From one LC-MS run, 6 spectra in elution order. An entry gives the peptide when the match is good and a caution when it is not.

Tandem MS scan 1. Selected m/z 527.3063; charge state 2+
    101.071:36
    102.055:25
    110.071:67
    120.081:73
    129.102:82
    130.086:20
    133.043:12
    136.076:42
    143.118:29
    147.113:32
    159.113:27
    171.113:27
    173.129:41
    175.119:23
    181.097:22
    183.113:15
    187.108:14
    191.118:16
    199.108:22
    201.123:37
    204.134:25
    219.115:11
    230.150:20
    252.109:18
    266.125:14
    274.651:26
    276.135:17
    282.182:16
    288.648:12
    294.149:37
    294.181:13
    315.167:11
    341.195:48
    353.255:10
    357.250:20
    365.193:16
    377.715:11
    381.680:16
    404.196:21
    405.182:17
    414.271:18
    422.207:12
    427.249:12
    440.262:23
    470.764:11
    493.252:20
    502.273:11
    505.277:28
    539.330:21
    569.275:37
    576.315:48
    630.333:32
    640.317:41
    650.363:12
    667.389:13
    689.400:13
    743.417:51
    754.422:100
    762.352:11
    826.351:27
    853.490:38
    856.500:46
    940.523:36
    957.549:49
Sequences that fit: {"LSVSQVVH(cam)K": "medium, 75%"}
Annotation: 754.422: y(6), 129.102: y(1)-H2O, 110.071: imm. H, 341.195: y(2), 173.129: a(2), 853.490: y(7), 201.123: b(2), 940.523: y(8), 101.071: imm. Q, 147.113: y(1), 440.262: y(3), 539.330: y(4), 130.086: y(1)-NH3, 282.182: b(3)-H2O, 183.113: b(2)-H2O, 667.389: y(5), 650.363: y(5)-NH3, 427.249: y(7) 2+, 470.764: y(8) 2+, 377.715: y(6) 2+, 315.167: int VSQ

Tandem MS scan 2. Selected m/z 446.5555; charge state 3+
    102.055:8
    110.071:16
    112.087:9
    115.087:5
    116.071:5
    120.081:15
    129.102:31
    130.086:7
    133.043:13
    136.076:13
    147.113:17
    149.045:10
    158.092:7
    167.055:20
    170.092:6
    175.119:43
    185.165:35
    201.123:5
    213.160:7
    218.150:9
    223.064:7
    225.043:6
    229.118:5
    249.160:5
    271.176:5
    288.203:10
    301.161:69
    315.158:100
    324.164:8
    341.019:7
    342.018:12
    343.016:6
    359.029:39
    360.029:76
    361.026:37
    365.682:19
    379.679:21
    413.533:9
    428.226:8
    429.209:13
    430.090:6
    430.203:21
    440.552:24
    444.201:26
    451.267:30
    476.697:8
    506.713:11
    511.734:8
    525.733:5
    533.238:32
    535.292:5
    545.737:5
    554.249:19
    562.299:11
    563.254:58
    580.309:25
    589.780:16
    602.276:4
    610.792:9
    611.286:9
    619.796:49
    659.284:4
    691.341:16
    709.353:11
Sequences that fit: unidentified

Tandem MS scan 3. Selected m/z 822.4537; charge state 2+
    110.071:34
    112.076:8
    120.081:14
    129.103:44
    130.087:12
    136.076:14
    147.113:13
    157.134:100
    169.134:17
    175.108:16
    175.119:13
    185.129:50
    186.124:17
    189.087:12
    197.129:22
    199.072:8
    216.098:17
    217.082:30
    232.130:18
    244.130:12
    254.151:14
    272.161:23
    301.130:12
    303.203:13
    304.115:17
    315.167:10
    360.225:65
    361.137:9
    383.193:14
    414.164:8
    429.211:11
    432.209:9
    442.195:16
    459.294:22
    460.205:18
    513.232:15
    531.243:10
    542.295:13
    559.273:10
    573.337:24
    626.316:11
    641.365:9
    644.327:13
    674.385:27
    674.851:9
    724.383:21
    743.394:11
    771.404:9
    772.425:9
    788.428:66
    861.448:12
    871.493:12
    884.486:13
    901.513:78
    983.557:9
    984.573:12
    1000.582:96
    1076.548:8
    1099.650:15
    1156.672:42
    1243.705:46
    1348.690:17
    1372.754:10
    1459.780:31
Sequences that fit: {"AISESGVVINTNVGK(fo)K": "fairly high, 90%"}
PTMs: formylation on K15 | Calculated monoisotopic mass: 1642.8890 Da | Mass error: +2.3 ppm | Intensity explained: 72% | Bond coverage: 14 of 15
Annotation: 157.134: a(2), 1000.582: y(9), 901.513: y(8), 788.428: y(7), 360.225: y(3), 185.129: b(2), 1243.705: y(12), 129.103: y(1)-H2O, 1156.672: y(11), 1459.780: y(14), 217.082: int SE, 674.385: y(6), 573.337: y(5), 272.161: b(3), 459.294: y(4), 304.115: int SES, 216.098: int NT, 1099.650: y(10), 383.193: b(4)-H2O, 254.151: b(3)-H2O, 644.327: b(7), 303.203: y(2), 147.113: y(1), 884.486: y(8)-NH3, 244.130: int SGV, 189.087: int SE-CO, 130.087: y(1)-NH3, 429.211: int NTNV, 626.316: b(7)-H2O, 743.394: b(8), 315.167: int TNV, 1372.754: y(13), 771.404: y(7)-NH3, 983.557: y(9)-NH3, 361.137: int SESG, 199.072: int SE-H2O

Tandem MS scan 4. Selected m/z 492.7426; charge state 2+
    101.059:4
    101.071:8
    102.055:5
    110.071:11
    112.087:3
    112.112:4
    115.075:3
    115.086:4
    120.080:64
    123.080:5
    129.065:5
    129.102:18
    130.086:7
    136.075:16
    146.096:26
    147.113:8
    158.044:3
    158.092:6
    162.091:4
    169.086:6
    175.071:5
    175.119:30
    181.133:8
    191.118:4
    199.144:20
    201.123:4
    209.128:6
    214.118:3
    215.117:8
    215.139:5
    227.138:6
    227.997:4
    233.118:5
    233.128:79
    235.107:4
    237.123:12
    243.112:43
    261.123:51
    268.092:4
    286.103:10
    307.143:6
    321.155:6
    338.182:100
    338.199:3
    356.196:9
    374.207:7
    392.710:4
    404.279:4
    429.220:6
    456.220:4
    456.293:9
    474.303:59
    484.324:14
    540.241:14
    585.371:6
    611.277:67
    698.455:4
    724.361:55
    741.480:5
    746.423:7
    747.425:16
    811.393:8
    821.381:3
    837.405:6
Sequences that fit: {"(+26)-FSIASDYR": "fairly high, 85%"}
PTMs: an acetaldehyde adduct on the N-terminus | Calculated monoisotopic mass: 983.4712 Da | Mass error: -0.6 ppm | Intensity explained: 62% | Bond coverage: 6 of 7
Annotation: 338.182: y(2), 233.128: a(2), 611.277: y(5), 120.080: imm. F, 724.361: y(6), 261.123: b(2), 243.112: b(2)-H2O, 175.119: y(1), 146.096: a(1), 136.075: imm. Y, 540.241: y(4), 356.196: b(3)-H2O, 811.393: y(7), 374.207: b(3), 321.155: y(2)-NH3, 158.092: y(1)-NH3, 201.123: int SI, 112.087: imm. R-NH3

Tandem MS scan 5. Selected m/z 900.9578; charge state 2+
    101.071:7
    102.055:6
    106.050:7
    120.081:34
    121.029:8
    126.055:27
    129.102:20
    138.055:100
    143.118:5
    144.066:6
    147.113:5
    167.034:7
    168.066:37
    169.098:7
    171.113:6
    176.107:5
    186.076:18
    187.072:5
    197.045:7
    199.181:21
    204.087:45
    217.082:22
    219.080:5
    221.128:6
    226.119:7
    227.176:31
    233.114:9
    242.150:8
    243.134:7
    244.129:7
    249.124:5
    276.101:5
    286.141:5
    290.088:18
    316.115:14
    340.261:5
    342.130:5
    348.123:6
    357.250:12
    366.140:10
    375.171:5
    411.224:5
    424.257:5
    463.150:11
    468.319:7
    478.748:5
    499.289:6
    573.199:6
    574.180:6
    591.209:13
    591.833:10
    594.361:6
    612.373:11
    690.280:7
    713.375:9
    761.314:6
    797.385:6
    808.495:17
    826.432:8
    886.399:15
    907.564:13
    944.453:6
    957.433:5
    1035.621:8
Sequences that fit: {"IILQGSPVVQM(ox)AEDAVD": "high, 99%"}
PTMs: oxidation on M11 | Calculated monoisotopic mass: 1799.8975 Da | Mass error: +2.0 ppm | Intensity explained: 19% | Bond coverage: 8 of 16
Annotation: 227.176: b(2), 199.181: a(2), 808.495: b(8), 907.564: b(9), 612.373: b(6), 233.114: y(2), 1035.621: b(10), 101.071: imm. Q, 468.319: b(4), 594.361: b(6)-H2O, 102.055: imm. E, 286.141: y(3)-H2O, 340.261: b(3)

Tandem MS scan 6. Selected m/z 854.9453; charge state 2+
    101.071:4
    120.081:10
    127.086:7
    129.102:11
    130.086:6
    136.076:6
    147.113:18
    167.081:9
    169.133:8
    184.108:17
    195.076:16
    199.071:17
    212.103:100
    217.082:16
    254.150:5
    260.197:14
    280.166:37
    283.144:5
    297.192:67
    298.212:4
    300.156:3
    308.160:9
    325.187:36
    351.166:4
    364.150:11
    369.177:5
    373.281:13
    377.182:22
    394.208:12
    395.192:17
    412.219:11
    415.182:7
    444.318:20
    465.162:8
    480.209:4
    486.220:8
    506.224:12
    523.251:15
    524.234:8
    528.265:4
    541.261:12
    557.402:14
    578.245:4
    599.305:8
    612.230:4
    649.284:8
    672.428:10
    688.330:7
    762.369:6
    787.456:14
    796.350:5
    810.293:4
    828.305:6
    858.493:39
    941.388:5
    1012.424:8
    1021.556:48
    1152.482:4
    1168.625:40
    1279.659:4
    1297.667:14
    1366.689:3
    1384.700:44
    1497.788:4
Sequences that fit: {"(+26)-QGISEFYADDIALLK": "medium, 80%"}
Annotation: 212.103: b(2), 297.192: a(3), 1021.556: y(9), 1384.700: y(12), 1168.625: y(10), 858.493: y(8), 325.187: b(3), 444.318: y(4), 147.113: y(1), 199.071: int SE-H2O, 184.108: a(2), 395.192: b(4)-NH3, 217.082: int SE, 195.076: b(2)-NH3, 523.251: b(5)-H2O, 260.197: y(2), 787.456: y(7), 557.402: y(5), 1297.667: y(11), 373.281: y(3), 394.208: b(4)-H2O, 541.261: b(5), 129.102: y(1)-H2O, 364.150: int SEF, 412.219: b(4), 120.081: imm. F, 672.428: y(6), 308.160: b(3)-NH3, 524.234: b(5)-NH3, 465.162: int YADD, 688.330: b(6), 127.086: a(1), 415.182: int ADDI, 136.076: imm. Y, 130.086: y(1)-NH3, 1497.788: y(13), 1279.659: y(11)-H2O, 1152.482: b(10), 298.212: int IAL, 101.071: imm. Q, 300.156: int DIA, 1366.689: y(12)-H2O

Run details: Material from Mus musculus was analysed. Aged female mice were fed a high-fat diet with angiotensin II infusion to model HFpEF, then treated with semaglutide, vehicle or pair feeding, and compared with chow controls. Left ventricle and plasma proteomes were measured. Proteins from plasma digested with trypsin, peptides fractionated offline (Dionex Ultimate 3000), separated by Easy-nLC 1200 and measured on Orbitrap Exploris 480 or Q Exactive HF; DDA library runs, DIA for samples. Conditions of this sample: material: blood plasma. Cleaved with trypsin. The method of fragmentation was HCD.